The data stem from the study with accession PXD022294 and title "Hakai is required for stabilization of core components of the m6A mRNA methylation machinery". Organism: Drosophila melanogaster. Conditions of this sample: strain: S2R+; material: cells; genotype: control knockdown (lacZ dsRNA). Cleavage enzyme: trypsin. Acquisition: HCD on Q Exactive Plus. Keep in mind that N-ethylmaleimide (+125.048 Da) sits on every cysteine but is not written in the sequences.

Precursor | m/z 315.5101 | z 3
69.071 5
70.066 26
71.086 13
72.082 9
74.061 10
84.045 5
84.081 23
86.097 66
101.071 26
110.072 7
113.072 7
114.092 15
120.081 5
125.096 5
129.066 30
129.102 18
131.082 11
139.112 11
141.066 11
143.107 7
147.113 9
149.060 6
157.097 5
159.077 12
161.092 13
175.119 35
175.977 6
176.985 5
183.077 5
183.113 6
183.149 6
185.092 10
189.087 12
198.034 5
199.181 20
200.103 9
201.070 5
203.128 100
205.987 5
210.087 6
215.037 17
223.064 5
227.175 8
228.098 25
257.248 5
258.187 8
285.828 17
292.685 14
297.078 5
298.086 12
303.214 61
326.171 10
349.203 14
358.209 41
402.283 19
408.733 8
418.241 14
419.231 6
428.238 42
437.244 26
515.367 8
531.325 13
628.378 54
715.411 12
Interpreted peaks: 175.119 [y1], 303.214 [y2], 418.241 [y3], 531.325 [y4], 628.378 [y5], 715.411 [y6], 358.209 [y6 2+], 408.733 [y7 2+], 437.244 [y8 2+], 129.066 [b2], 349.203 [y6-H2O 2+], 428.238 [y8-H2O 2+], 101.071 [a2], 131.082 [internal-GT-CO], 141.066 [internal-GT-H2O], 157.097 [internal-SP-CO], 159.077 [internal-GT], 161.092 [internal-TS-CO], 185.092 [internal-SP], 189.087 [internal-TS], 326.171 [internal-PLD], 70.066 [Imm-P], 74.061 [Imm-T], 84.081 [Imm-K-NH3], 86.097 [Imm-L/I]
Best candidate: AGTSPLDKR [99%]
Mods: none | Calculated mass: 943.5087 Da | Intensity explained: 57% | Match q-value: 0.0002 | Protein: La-related protein 1 (larp, Q9VAW5) | Position in protein: 281-289 | Species: Drosophila melanogaster | Precursor neutral mass: 943.508 Da | Order taken from the database: none